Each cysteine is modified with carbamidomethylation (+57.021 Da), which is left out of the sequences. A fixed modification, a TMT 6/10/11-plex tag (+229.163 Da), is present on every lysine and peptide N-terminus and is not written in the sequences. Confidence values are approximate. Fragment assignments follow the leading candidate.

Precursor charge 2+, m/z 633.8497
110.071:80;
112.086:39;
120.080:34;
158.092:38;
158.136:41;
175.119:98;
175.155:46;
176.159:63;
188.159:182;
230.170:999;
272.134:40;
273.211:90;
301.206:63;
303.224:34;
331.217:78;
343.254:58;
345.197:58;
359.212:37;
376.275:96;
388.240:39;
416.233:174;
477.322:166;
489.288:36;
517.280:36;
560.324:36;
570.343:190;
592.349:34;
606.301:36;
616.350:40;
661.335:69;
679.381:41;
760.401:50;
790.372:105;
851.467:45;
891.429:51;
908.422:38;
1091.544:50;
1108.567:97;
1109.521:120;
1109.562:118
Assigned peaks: 376.28 y1 +K, 477.32 y2 +T, 592.35 y3 +D, 679.38 y4 +S, 851.47 y6 +TA, 301.21 b1 +A, 416.23 b2 +D, 517.28 b3 +T, 790.37 b6 +ASD, 891.43 b7 +T, 273.21 a1, 388.24 a2, 489.29 a3, 230.17 whole tag
Candidate sequences:
#1 ADTASDTK - 99%
Intensity explained: 53% | Protein: FYVE and coiled-coil domain-containing protein 1 (FYCO1, Q9BQS8) | Protein's organism: Homo sapiens | Neutral mass: 1265.685 Da

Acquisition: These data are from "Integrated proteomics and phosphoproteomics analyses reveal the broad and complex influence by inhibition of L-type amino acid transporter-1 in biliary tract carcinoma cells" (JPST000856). Organism of origin: Homo sapiens. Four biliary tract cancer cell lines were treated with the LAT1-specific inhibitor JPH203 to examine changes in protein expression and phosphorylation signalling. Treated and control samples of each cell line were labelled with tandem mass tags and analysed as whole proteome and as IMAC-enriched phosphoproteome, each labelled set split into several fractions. Sample conditions: strain: KKU-213; material: biliary tract cancer cells; extract: whole proteome. Peptides were generated by digestion with trypsin. Mass spectrometer: Q Exactive.